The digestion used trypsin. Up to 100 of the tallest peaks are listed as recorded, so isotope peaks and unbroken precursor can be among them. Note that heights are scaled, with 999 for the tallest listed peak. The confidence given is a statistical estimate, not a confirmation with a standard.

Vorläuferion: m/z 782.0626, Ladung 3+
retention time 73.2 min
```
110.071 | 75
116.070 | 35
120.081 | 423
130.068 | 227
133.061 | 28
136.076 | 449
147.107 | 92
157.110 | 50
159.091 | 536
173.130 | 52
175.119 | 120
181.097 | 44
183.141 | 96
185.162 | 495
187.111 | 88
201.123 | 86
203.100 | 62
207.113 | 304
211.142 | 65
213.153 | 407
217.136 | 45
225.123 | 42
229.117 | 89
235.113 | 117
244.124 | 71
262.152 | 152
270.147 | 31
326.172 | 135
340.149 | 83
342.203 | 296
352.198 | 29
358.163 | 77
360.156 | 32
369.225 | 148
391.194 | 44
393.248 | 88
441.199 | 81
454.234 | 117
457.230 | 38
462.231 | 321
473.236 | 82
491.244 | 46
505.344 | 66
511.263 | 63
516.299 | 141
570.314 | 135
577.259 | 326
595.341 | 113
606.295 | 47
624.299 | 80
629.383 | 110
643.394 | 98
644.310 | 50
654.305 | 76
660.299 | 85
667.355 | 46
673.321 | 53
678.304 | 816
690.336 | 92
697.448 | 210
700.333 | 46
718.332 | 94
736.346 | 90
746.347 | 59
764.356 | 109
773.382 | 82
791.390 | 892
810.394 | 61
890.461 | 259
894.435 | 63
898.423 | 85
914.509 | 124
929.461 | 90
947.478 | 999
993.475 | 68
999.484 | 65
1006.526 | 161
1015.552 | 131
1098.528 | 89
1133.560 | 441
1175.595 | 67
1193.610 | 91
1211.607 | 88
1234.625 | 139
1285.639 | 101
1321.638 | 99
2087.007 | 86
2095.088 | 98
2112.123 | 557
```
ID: LVEIDPLDQSTWGVLTDAESR
Confidence: high
Chemical formula: C102H162N26O37; Precursor error: +2.8 ppm; Explained intensity: 48%; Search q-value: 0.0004; Residues whose order the peaks leave open: L1-E3, I4-D5, P6-Q9, S10-T11
Interpreted peaks: y1-H2O 157.110, immonium W 159.091, y1 175.119, internal-VE-CO 201.123, internal-PL 211.142, internal-VE 229.117, y2 262.152, internal-IDP 326.172, internal-EID-H2O 340.149, b3 342.203, internal-EID 358.163, y3 391.194, internal-DPLD 441.199, internal-VEID 457.230, y4 462.231, b5 570.314, y5 577.259, y6-H2O 660.299, y6 678.304, y7-H2O 773.382, y7 791.390, y8 890.461, y9-H2O 929.461, y9 947.478, y18-NH3 2+ 993.475, y10 1133.560, b11-H2O 1193.610, b11 1211.607, y12 1321.638